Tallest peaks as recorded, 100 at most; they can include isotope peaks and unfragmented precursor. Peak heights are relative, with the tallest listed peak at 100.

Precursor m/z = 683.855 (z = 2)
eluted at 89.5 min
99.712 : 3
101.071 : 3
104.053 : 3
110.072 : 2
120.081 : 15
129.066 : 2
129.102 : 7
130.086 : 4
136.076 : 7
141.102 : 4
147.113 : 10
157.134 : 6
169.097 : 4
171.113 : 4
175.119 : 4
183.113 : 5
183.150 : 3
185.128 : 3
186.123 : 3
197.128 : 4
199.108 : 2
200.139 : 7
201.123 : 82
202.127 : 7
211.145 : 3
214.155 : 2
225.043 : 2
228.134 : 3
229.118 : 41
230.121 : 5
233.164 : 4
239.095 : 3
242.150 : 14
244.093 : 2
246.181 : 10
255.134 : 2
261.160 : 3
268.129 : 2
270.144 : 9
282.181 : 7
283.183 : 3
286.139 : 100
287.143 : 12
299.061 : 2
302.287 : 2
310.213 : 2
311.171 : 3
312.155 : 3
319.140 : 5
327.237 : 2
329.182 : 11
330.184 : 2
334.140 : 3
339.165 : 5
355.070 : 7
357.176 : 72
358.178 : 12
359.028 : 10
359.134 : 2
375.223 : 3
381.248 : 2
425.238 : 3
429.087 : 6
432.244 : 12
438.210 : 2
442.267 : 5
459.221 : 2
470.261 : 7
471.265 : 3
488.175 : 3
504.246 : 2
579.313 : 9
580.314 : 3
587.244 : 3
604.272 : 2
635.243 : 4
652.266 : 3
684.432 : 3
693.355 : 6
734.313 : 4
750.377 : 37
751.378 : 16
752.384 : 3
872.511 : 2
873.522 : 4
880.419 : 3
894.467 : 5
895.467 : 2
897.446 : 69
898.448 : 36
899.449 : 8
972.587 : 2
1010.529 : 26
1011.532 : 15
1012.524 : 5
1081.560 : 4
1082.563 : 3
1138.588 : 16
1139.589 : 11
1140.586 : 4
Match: DLGAIFGNFGEVK
How sure: 99%
PTMs: none
Elemental formula: C63H95N15O19
Protein's organism: Ectocarpus siliculosus
Residues whose order the peaks leave open: D1-L2
Peak labels:
y1	147.113
y2	246.181
y3	375.223
y4	432.244
y5	579.313
y6	693.355
y7	750.377
y8	897.446
y9	1010.529
y10	1081.560
y11	1138.588
b2	229.118
b3	286.139
b4	357.176
b5	470.261
y1-H2O	129.102
y1-NH3	130.086
y8-NH3	880.419
b3-H2O	268.129
b4-H2O	339.165
a2	201.123
a4	329.182
a5	442.267
internal GA-CO	101.071
internal GA	129.066
internal AI-CO	157.134
internal LG	171.113
internal AI	185.128
internal IF-CO	233.164
internal LGA	242.150
internal IF	261.160
internal FGN	319.140
internal FGE	334.140
imm(F)	120.081
a2 13C	202.127
b2 13C	230.121
b3 13C	287.143
a4 13C	330.184
b4 13C	358.178
b5 13C	471.265
y5 13C	580.314
y7 13C	751.378
y7 13C2	752.384
y8 13C	898.448
y8 13C2	899.449
y9 13C	1011.532
y10 13C	1082.563
y11 13C	1139.589
y11 13C2	1140.586

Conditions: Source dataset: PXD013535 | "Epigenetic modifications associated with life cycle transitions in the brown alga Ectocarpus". Organism of origin: Ectocarpus siliculosus. Sample details: strain: Ec32; material: histones from isolated nuclei; extract: acid-extracted histones, SDS-PAGE gel band, protease digest. Proteolytic enzyme: trypsin. Mass spectrometer Q Exactive HF-X, fragmentation HCD.